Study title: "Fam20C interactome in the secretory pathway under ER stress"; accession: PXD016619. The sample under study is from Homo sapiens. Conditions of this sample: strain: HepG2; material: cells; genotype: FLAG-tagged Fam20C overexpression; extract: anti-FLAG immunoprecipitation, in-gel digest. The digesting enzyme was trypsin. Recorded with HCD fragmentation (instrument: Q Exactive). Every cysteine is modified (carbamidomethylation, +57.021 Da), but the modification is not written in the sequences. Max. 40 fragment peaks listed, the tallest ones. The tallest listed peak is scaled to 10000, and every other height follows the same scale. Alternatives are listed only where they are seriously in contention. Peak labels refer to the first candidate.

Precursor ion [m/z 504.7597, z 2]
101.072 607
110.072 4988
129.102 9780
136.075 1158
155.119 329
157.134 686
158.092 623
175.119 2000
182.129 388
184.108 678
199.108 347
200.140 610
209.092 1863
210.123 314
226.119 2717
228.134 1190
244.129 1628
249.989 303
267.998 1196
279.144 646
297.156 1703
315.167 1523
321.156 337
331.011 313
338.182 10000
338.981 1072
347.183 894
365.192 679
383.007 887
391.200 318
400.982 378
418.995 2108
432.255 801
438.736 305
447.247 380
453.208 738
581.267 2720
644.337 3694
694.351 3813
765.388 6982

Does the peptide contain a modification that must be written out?
None.

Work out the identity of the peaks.
imm(Q) at 101.07; imm(Y) at 136.08; y1-17 at 158.09; y1 at 175.12; internal KA at 200.14; b2-18 at 226.12; b2 at 244.13; b3-18 at 297.16; b3 at 315.17; y2-17 at 321.16; y2 at 338.18; y7-17^2 at 438.74; y7^2 at 447.25; y3 at 453.21; y4 at 581.27; y5 at 694.35; y6 at 765.39

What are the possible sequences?
DKALQDYR (prob. 99%)

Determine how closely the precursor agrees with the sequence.
By calculation the m/z is 504.7591, which means an error of +1.2 ppm.

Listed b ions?
b2 and b3.

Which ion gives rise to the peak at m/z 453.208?
Peak m/z 453.208 -> y3: the last 3 residues (DYR), charge 1+.